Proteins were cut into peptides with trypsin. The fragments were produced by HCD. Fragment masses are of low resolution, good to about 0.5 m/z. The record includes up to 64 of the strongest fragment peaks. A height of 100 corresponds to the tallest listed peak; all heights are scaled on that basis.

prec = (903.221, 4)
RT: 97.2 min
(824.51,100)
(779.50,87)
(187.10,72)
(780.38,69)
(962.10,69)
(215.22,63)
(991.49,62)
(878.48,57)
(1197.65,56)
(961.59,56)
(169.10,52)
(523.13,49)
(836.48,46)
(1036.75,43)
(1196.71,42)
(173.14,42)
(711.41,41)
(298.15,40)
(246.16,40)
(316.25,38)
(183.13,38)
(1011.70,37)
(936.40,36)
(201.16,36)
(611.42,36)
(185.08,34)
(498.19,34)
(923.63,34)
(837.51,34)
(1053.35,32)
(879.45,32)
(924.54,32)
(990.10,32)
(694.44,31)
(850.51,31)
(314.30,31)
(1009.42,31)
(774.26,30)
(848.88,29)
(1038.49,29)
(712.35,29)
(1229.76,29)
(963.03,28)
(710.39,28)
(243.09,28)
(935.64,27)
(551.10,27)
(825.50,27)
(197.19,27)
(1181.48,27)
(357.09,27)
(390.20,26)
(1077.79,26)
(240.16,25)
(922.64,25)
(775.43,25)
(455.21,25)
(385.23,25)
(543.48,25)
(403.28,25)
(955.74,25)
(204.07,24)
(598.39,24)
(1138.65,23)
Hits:
#1 LSDVTLVPVSC(+57.02)SELEKAGAGLSSLC(+57.02)LVLSTRPHN - 0.90
Modifications: carbamidomethylation on C11 and carbamidomethylation on C25 | Molecular formula: C154H261N43O52S2 | Calculated mass: 3608.8542 Da | Bond coverage: 10 of 33 | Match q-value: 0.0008 | Neutral mass: 3608.855 Da
Ion assignments: 173.14 a(2), 201.16 b(2), 316.25 b(3), 611.42 b(6)-H2O, 710.39 b(7)-H2O, 711.41 y(6), 824.51 y(7), 923.63 y(8), 961.59 y(27)^3, 991.49 y(19)^2, 1011.70 b(10), 1036.75 y(9), 1196.71 y(10)